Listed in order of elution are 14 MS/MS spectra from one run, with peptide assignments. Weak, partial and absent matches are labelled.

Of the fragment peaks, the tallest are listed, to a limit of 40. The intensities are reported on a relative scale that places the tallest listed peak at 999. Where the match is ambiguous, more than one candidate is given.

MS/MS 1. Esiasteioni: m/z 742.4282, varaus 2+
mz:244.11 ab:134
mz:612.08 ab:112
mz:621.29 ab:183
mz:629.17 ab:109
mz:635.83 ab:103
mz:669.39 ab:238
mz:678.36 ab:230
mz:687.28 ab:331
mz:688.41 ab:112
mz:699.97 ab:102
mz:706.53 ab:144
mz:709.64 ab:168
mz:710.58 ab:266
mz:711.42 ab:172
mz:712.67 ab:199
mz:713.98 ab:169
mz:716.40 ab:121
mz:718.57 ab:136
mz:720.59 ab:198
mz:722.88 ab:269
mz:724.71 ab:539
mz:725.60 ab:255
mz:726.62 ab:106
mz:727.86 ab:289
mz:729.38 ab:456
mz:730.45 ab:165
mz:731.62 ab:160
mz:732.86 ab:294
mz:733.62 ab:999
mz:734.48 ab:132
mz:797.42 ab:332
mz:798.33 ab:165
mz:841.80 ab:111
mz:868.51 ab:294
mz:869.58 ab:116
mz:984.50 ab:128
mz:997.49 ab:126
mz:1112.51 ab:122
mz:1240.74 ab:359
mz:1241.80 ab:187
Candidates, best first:
1) STVAEKAPAEKKPK | 98%
Calculated monoisotopic mass: 1482.8406 Da
Bond coverage: 6 of 13
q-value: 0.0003
Ion assignments: y2 244.11; y5 629.17; y7 797.42; y8 868.51; b7 687.28; b10 984.50; b11 1112.51; b12 1240.74; b7-18 or b13^2 669.39; parent-18^2 733.62; b7 isotope 688.41; y7 isotope 798.33; y8 isotope 869.58; b12 isotope 1241.80

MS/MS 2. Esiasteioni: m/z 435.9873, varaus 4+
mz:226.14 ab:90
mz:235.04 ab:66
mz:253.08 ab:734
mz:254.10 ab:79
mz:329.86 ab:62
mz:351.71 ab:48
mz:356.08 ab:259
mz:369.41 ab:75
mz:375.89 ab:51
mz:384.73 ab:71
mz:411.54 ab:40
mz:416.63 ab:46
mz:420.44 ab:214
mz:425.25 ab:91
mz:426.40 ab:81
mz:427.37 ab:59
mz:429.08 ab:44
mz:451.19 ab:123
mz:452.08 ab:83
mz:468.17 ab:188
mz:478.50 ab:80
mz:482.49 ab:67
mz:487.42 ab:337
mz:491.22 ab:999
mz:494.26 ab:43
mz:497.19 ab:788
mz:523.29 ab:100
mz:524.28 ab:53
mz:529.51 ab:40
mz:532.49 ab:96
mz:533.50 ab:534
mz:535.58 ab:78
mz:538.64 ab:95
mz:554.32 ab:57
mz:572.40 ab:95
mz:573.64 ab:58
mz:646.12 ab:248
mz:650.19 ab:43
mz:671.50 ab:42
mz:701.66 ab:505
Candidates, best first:
1) HDPTPKPEAPVEKAPK | 99%
Calculated monoisotopic mass: 1739.9206 Da
Bond coverage: 8 of 15
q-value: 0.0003
Taxon: Pisum sativum
Ion assignments: y5 572.40; y6 671.50; y8^2 420.44; y10^2 533.50; y10^3 356.08; y12^2 646.12; y14^3 497.19; b2 253.08; b4 451.19; b9^2 487.42; b15^3 532.49; y5-18 554.32; b2-18 235.04; b9-18^2 478.50; b4^2 or y2-18 226.14; y4-18 or y12-18^3 425.25

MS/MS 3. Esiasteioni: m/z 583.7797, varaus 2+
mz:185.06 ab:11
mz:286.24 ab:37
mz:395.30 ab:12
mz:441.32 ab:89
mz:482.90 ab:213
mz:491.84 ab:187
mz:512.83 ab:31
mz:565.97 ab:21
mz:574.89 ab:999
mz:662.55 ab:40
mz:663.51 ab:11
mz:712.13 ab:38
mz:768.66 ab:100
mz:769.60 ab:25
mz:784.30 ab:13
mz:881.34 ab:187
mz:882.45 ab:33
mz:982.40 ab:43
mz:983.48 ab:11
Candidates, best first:
1) LATPEMEYGR | 90%
Calculated monoisotopic mass: 1165.5438 Da
Bond coverage: 4 of 9
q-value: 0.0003
Ion assignments: y3 395.30; y6 784.30; y7 881.34; y7^2 441.32; y8 982.40; y8^2 491.84; b2 185.06; b3 286.24; y8-18^2 482.90; parent-18^2 574.89; y7 isotope 882.45; y8 isotope 983.48

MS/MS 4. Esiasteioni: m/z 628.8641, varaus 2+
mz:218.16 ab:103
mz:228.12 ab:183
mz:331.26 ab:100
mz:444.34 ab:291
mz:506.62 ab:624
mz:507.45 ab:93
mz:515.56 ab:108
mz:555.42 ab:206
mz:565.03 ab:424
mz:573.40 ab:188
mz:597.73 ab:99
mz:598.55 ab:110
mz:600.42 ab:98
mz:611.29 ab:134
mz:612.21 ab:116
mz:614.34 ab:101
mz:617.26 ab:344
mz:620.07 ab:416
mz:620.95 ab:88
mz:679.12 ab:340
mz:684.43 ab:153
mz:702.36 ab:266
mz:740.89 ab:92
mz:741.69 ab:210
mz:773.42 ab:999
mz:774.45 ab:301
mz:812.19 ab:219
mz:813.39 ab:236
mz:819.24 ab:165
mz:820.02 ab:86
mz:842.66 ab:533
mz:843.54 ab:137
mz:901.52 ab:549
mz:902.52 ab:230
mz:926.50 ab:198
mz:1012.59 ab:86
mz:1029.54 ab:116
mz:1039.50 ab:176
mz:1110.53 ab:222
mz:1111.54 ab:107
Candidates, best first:
1) GAVQKAEEILAK | 99%
Calculated monoisotopic mass: 1255.7136 Da
Bond coverage: 11 of 11
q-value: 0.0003
Ion assignments: y2 218.16; y3 331.26; y4 444.34; y5 573.40; y6 702.36; y7 773.42; y8 901.52; y9 1029.54; y9^2 515.56; y10^2 565.03; y11^2 600.42; b3 228.12; b7 684.43; b8 813.39; b9 926.50; b10 1039.50; b11 1110.53; y9-17 1012.59; b6 or y5-18 555.42; parent-18^2 620.07; y7 isotope 774.45; y8 isotope 902.52; b11 isotope 1111.54

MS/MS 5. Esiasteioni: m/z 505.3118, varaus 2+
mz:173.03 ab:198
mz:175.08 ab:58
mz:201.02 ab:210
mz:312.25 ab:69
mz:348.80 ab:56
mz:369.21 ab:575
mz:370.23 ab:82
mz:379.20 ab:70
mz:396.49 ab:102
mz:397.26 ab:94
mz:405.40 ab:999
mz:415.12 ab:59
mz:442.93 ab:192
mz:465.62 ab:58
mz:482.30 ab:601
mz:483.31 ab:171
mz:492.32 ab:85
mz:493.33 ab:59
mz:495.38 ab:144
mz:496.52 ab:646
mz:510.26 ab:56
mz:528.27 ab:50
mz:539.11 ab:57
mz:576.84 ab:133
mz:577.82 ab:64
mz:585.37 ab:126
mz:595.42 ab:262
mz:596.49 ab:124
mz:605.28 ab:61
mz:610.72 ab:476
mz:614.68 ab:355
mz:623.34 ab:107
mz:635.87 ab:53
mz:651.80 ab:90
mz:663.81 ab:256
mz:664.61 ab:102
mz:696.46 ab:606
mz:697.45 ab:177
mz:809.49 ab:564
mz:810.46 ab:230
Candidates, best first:
1) TVITILGHR | 99%
Calculated monoisotopic mass: 1008.6080 Da
Bond coverage: 7 of 8
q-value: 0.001
Ion assignments: y1 175.08; y2 312.25; y3 369.21; y4 482.30; y5 595.42; y6 696.46; y6^2 348.80; y7 809.49; y7^2 405.40; b2 201.02; b4 415.12; b5 528.27; y7-18^2 396.49; b5-18 510.26; b6-18 623.34; a2 173.03; parent-18^2 496.52; y3 isotope 370.23; y4 isotope 483.31; y5 isotope 596.49; y6 isotope 697.45; y7 isotope 810.46

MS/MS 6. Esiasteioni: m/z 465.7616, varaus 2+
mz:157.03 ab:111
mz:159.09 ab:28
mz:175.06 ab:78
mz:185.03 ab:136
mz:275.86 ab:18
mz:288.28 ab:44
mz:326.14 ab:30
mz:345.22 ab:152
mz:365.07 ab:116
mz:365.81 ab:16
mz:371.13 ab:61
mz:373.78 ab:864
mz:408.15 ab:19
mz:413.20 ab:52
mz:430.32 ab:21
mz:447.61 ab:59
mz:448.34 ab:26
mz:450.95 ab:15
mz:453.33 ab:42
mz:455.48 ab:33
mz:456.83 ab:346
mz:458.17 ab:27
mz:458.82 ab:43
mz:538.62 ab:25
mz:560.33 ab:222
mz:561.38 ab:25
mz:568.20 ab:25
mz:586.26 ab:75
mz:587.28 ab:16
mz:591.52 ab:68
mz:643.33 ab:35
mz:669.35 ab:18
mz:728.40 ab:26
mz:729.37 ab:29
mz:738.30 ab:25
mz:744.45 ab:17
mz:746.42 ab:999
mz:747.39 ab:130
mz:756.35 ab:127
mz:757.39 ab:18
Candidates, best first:
1) AIWSQGIR | 99%
Calculated monoisotopic mass: 929.5083 Da
Bond coverage: 6 of 7
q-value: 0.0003
Ion assignments: y1 175.06; y2 288.28; y3 345.22; y5 560.33; y6 746.42; y6^2 373.78; b2 185.03; b3 371.13; b4 458.17; b5 586.26; b6 643.33; b7 756.35; y6-17 729.37; b5-18 568.20; b7-18 738.30; y1-18 or a2 157.03; parent-18^2 456.83; immonium W 159.09; y5 isotope 561.38; b5 isotope 587.28; y6 isotope 747.39; b7 isotope 757.39

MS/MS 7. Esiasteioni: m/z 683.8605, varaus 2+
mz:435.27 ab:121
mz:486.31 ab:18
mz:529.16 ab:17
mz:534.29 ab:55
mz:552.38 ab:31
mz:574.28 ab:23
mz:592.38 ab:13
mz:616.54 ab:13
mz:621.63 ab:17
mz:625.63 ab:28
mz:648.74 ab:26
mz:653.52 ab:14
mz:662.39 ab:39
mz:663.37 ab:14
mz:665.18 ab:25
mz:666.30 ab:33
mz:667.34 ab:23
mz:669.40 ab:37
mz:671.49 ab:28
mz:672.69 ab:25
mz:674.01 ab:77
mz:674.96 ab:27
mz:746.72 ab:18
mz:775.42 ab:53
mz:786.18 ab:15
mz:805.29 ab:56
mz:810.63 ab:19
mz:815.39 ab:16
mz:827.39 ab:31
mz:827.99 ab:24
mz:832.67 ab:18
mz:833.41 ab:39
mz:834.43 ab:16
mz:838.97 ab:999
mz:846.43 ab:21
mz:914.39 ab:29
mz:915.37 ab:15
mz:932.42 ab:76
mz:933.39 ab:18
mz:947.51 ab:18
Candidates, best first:
1) SGFQTALQVPYR | 99%
Calculated monoisotopic mass: 1365.7041 Da
Bond coverage: 5 of 11
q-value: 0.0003
Taxon: Pisum sativum
Ion assignments: y3 435.27; y4 534.29; y5 662.39; y6 775.42; y7 846.43; b8 833.41; b9 932.42; b6-18 574.28; b9-18 914.39; y5 isotope 663.37; b8 isotope 834.43; b9 isotope 933.39

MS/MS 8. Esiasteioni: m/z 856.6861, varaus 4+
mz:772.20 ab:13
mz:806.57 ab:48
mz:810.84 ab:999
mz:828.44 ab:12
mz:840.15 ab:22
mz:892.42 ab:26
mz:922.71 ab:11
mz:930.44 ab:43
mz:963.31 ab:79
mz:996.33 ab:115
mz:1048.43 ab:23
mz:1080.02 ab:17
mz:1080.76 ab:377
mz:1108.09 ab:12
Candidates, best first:
1) NAPGVVVIDDRESNNFPTPLEVSNKDDVAVGR | 60%
Ion assignments: y27^3 996.33; y16-18^2 840.15

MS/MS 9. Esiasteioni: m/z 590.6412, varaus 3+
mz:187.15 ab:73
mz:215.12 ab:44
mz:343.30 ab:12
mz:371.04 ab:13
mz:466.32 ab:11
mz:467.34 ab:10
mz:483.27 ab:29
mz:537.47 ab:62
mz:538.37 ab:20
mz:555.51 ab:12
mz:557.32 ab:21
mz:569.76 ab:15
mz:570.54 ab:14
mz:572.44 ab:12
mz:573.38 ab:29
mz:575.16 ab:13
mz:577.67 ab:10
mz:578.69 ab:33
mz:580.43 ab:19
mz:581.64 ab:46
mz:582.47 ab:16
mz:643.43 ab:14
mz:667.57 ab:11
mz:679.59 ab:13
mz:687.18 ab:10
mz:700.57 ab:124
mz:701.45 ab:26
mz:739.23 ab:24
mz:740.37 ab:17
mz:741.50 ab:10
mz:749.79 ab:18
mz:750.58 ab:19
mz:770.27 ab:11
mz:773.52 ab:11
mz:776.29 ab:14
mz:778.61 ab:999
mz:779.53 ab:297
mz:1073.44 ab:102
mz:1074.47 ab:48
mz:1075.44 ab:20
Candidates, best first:
1) TLGVNLVPGDLYDHEK | 90%
Calculated monoisotopic mass: 1768.8996 Da
Bond coverage: 4 of 15
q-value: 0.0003
Taxon: Pisum sativum
Ion assignments: y9 1073.44; y9^2 537.47; y12^2 700.57; y14^2 778.61; y15^3 557.32; b2 215.12; a2 187.15; y9 isotope 1074.47

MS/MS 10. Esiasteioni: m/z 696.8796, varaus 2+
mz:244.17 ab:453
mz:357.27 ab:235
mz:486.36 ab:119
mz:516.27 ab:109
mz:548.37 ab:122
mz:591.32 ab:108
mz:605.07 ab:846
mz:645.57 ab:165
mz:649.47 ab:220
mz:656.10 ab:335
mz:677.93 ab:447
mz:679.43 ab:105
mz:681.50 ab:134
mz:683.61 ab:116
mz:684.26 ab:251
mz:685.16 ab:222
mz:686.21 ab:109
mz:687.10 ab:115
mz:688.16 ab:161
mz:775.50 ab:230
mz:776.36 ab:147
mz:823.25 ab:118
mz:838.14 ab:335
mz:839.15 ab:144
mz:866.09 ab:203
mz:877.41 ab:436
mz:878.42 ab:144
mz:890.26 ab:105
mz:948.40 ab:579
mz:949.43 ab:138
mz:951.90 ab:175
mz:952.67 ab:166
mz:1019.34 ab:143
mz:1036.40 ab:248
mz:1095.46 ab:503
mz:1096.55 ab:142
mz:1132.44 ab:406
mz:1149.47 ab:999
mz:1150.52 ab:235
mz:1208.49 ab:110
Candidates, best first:
1) AILFANNYELPK | 99%
Calculated monoisotopic mass: 1391.7449 Da
Bond coverage: 8 of 11
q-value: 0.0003
Taxon: Pisum sativum
Ion assignments: y2 244.17; y3 357.27; y4 486.36; y5 649.47; y7 877.41; y8 948.40; y9 1095.46; y9^2 548.37; y10 1208.49; y10^2 605.07; b5 516.27; b9 1036.40; b10 1149.47; b8-17 890.26; b9-17 1019.34; b10-17 1132.44; parent-18^2 688.16; y7 isotope 878.42; y8 isotope 949.43; y9 isotope 1096.55; b10 isotope 1150.52

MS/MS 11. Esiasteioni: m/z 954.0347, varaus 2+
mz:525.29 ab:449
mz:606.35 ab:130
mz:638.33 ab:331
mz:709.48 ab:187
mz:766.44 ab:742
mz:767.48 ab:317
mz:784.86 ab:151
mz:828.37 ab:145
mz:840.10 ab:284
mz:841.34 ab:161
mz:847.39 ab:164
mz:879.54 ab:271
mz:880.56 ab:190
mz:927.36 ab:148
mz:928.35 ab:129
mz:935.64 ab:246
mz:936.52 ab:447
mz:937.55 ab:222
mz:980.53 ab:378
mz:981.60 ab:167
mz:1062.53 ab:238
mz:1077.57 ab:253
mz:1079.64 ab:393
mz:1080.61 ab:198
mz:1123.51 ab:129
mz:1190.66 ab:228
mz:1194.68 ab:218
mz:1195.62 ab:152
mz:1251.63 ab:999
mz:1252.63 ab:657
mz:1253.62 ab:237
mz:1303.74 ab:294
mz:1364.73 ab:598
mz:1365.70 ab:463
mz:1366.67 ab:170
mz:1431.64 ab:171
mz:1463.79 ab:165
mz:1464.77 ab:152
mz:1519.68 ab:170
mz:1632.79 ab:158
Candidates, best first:
1) ASGEVVLGDVTLGAIHIQK | 99%
Calculated monoisotopic mass: 1906.0524 Da
Bond coverage: 12 of 18
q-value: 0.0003
Taxon: Pisum sativum
Ion assignments: y4 525.29; y6 709.48; y7 766.44; y8 879.54; y9 980.53; y10 1079.64; y11 1194.68; y12 1251.63; y13 1364.73; y14 1463.79; b9 828.37; b10 927.36; b16 1519.68; b17 1632.79; y10-17 1062.53; b12-18 1123.51; y5 or b7-18 638.33; y7 isotope 767.48; y8 isotope 880.56; y9 isotope 981.60; y10 isotope 1080.61; y11 isotope 1195.62; y12 isotope 1252.63; y13 isotope 1365.70; y14 isotope 1464.77

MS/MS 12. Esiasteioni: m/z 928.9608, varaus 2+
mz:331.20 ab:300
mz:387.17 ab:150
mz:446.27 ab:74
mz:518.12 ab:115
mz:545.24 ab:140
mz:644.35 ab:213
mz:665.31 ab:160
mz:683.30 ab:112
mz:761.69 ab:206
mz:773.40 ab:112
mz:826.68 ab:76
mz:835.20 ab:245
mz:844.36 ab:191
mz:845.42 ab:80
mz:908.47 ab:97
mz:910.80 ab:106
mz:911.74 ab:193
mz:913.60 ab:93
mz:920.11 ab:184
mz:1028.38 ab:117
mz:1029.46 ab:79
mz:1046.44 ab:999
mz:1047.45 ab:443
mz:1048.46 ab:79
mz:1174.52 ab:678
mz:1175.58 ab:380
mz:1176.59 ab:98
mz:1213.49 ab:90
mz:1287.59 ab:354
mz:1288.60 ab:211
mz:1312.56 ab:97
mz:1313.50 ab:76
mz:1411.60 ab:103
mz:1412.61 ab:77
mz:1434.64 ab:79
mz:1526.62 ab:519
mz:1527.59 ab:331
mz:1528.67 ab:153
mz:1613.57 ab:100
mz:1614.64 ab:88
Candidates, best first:
1) GMFSFLKDSAEVVDSPK | 99%
Calculated monoisotopic mass: 1855.9026 Da
Bond coverage: 13 of 16
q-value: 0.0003
Ion assignments: y3 331.20; y4 446.27; y5 545.24; y6 644.35; y7 773.40; y8 844.36; y10 1046.44; y11 1174.52; y12 1287.59; y13 1434.64; y14^2 761.69; y15^2 835.20; b6 683.30; b11 1213.49; b12 1312.56; b13 1411.60; b14 1526.62; b15 1613.57; y10-18 1028.38; b6-18 665.31; b8-18 908.47; parent-18^2 920.11; y8 isotope 845.42; y10 isotope 1047.45; y11 isotope 1175.58; y12 isotope 1288.60; b12 isotope 1313.50; b13 isotope 1412.61; b14 isotope 1527.59; b15 isotope 1614.64

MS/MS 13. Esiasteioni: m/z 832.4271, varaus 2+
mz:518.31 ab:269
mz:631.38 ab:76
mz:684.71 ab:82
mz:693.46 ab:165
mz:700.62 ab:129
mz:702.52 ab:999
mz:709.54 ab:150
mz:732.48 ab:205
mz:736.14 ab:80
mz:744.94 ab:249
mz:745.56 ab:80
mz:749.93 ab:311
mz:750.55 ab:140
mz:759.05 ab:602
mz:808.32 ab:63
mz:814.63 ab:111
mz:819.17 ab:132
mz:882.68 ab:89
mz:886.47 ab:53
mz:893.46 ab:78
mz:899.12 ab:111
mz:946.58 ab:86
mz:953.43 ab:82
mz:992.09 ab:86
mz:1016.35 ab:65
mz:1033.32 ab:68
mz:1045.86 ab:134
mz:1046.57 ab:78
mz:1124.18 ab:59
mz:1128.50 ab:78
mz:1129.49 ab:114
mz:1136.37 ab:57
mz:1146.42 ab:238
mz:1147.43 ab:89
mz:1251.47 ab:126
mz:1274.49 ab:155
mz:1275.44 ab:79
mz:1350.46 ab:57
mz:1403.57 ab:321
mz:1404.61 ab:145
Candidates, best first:
1) TVLVDNEDFLKELE | 99%
Calculated monoisotopic mass: 1662.8352 Da
Bond coverage: 11 of 13
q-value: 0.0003
Taxon: Pisum sativum
Ion assignments: y4 518.31; y5 631.38; y7 893.46; y9 1136.37; y10 1251.47; y11 1350.46; y12^2 732.48; b8 886.47; b9 1033.32; b10 1146.42; b11 1274.49; b12 1403.57; b12^2 702.52; b13^2 759.05; b9-17 1016.35; b10-18 1128.50; b10-17 1129.49; b13-18^2 749.93; b10 isotope 1147.43; b11 isotope 1275.44; b12 isotope 1404.61

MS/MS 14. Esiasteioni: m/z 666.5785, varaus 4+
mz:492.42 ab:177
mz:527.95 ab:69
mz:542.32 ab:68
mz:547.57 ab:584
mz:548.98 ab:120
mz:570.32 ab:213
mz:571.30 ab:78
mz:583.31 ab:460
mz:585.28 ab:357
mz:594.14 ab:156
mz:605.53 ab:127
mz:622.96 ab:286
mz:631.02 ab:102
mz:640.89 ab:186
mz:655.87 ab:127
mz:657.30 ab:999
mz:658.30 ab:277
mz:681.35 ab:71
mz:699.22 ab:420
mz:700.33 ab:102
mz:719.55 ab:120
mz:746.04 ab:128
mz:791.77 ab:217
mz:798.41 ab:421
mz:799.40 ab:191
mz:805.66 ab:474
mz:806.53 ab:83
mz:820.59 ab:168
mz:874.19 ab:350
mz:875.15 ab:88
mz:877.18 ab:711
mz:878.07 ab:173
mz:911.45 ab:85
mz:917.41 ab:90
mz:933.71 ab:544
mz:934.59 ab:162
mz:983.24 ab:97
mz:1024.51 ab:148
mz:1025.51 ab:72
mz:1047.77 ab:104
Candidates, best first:
1) SGFHIDPYHGDRAADLLVEFFEK | 99%
Calculated monoisotopic mass: 2662.2816 Da
Bond coverage: 11 of 22
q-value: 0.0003
Ion assignments: y4 570.32; y5 699.22; y6 798.41; y7 911.45; y8 1024.51; y12^2 719.55; y14^2 805.66; y15^2 874.19; y15^3 583.31; y19^3 746.04; b5 542.32; b6 657.30; b8 917.41; b9^2 527.95; b15^2 820.59; b15^3 547.57; b16^2 877.18; b16^3 585.28; b17^2 933.71; b17^3 622.96; b18^2 983.24; b19^2 1047.77; y5-18 681.35; y4 isotope 571.30; b6 isotope 658.30; y5 isotope 700.33; y6 isotope 799.40; y8 isotope 1025.51

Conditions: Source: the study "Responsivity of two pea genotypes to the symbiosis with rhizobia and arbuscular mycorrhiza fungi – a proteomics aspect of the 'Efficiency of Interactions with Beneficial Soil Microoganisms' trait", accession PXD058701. Organism of origin: Lathyrus oleraceus. The study compares root proteome responses of a highly symbiotically responsive pea genotype (k-8274) and a low-responsive genotype (k-3358) grown in non-sterile soil. Plants were left uninoculated, given mineral nitrogen, inoculated with rhizobia, or co-inoculated with rhizobia and arbuscular mycorrhizal fungi, and roots were harvested after four weeks. This deposit holds only a subset of runs (control and rhizobia plus AMF). The sample: strain: k-3358 (low responsive); material: root; treatment: non-inoculated control; time: 4 weeks growth; medium: non-sterile soil. The proteins underwent trypsin digestion. Instrument: LTQ Orbitrap (fragmentation by CID). The fragment scans are low resolution (about ±0.5 m/z).